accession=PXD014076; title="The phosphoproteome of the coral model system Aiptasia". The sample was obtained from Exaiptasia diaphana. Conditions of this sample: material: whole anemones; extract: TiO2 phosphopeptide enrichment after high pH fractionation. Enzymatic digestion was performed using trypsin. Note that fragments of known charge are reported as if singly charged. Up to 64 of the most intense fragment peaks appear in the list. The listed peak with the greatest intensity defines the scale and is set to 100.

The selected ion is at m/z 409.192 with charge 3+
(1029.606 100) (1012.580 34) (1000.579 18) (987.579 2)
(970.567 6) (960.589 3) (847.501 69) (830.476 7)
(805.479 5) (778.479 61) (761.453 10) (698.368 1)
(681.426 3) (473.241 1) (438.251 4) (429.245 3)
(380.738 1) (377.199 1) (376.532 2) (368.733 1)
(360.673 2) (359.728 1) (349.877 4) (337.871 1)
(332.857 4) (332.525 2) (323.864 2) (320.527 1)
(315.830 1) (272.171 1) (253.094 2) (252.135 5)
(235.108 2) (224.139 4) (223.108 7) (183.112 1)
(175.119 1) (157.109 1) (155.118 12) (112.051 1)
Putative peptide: S(+79.97)IS(+79.97)PPRRPR
Confidence in the match: 99%
Chemical formula: C45H82N18O18P2
Intensity explained: 41%
Bond coverage: 5 of 8
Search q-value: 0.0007
Protein match: Uncharacterized protein (A0A913XY91)
Taxon: Exaiptasia diaphana
Residues whose order the peaks leave open: S1-I2, P5-R7
Labelled peaks:
| m/z | ion |
|---|---|
| 157.109 | y1-H2O+ |
| 175.119 | y1+ |
| 183.112 | b2-H3PO4+ |
| 253.094 | a2+ |
| 272.171 | y2+ |
| 315.830 | y7+++ |
| 376.532 | precursor-H3PO4+++ |
| 473.241 | y7++ |
| 681.426 | y5+ |
| 761.453 | y6-NH3+ |
| 778.479 | y6+ |
| 847.501 | y7-H3PO4+ |
| 960.589 | y8-H3PO4+ |